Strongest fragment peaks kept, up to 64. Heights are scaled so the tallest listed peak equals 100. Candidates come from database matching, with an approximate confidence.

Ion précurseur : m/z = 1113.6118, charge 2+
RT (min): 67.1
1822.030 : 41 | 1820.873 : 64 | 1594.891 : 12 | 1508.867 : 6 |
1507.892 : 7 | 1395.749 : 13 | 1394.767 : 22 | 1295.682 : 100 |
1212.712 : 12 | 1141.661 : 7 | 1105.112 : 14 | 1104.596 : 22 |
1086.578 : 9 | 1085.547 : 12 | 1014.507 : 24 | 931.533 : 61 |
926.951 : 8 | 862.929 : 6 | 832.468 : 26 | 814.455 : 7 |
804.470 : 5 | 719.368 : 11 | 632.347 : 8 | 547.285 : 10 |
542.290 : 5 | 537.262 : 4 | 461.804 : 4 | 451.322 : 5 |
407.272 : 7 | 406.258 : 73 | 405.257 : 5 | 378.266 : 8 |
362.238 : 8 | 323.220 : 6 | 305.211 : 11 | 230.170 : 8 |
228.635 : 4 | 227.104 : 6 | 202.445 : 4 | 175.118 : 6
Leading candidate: [TMTpro]-TPESIVPIAPELQPSTSR [0.90]
Elemental formula: C92[13C]7H165N23[15N]2O32
Theoretical neutral mass: 2225.2228 Da
Precursor mass error: -6.2 ppm
Explained intensity: 66%
Cleavages seen: 8 of 17
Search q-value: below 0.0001
Species: Homo sapiens
Labelled peaks: 1295.682 [y12], 406.258 [b1], 931.533 [b6], 832.468 [b5], 1014.507 [y9], 1104.596 [parent-H2O++], 1394.767 [y13], 1105.112 [parent-NH3++], 1085.547 [y10], 1212.712 [b9], 1594.891 [y15], 305.211 [tag ion], 547.285 [y5], 632.347 [b3], 378.266 [a1], 1141.661 [b8], 814.455 [b5-H2O], 175.118 [y1], 804.470 [a5]

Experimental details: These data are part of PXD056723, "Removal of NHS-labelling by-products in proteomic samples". The study covers Homo sapiens and Bos taurus. Protease for the digest: trypsin. For these measurements the instrument was Orbitrap Ascend and fragmentation was done by HCD.